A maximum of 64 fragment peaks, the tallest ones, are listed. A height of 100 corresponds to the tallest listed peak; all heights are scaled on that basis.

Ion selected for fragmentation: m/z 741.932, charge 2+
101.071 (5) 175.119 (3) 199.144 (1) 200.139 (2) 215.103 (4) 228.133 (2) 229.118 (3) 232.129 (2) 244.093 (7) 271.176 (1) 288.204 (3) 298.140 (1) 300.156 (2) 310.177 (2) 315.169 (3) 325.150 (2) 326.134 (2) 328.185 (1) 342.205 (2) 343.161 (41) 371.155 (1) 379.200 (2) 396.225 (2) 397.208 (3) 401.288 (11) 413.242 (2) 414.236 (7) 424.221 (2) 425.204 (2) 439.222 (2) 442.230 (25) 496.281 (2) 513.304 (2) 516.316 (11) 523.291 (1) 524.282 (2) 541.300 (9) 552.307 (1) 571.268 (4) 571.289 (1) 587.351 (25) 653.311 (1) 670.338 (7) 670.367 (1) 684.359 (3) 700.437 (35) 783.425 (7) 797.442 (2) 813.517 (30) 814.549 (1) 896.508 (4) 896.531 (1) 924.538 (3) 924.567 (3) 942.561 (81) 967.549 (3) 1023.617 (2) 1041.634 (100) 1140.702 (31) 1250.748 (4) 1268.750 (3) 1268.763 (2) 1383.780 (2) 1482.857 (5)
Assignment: VDQVVEILADILR, probability 0.99
Modified residues: none | Elemental formula: C66H115N17O21 | Calculated monoisotopic mass: 1481.8453 Da | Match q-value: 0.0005 | From protein: Mitochondrial processing peptidase beta subunit (A0A0K0DW66) | Protein positions: 127-139
Marked peaks: imm(Q) at 101.071, y1 at 175.119, internal-VV at 199.144, internal-QV-CO at 200.139, b2 at 215.103, internal-QV at 228.133, internal-VE at 229.118, internal-DQ at 244.093, y2-NH3 at 271.176, y2 at 288.204, internal-LAD at 300.156, internal-VVE-H2O at 310.177, a3 at 315.169, b3-H2O at 325.150, b3-NH3 at 326.134, internal-VVE at 328.185, y6-NH3(2+) at 342.205, b3 at 343.161, y3 at 401.288, internal-ILAD at 413.242, a4 at 414.236, b4-H2O at 424.221, b4-NH3 at 425.204, b4 at 442.230, a5 at 513.304, y4 at 516.316, b5-H2O at 523.291, b5 at 541.300, y5 at 587.351, b6-NH3 at 653.311, b6 at 670.338, y6 at 700.437, b7 at 783.425, y7 at 813.517, b8 at 896.508, y8 at 942.561, b9 at 967.549, y9-H2O at 1023.617, y9 at 1041.634, y10 at 1140.702, y11-H2O at 1250.748, y11 at 1268.763, y12 at 1383.780, precursor at 1482.857

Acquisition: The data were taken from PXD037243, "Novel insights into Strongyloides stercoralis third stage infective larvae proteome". Sample organism: Strongyloides stercoralis. 10,000 iL3 lysed in RapiGest/TEAB with sonication; reduced (TCEP), alkylated (iodoacetamide), trypsin-digested, C18 cleanup. Micro-LC (Halo C18) and nano-LC (PepMap C18) with TripleTOF 5600+ DDA; searched with ProteinPilot/Mascot against S. stercoralis UniProt. The sample was digested using trypsin. The instrument used was TripleTOF 5600.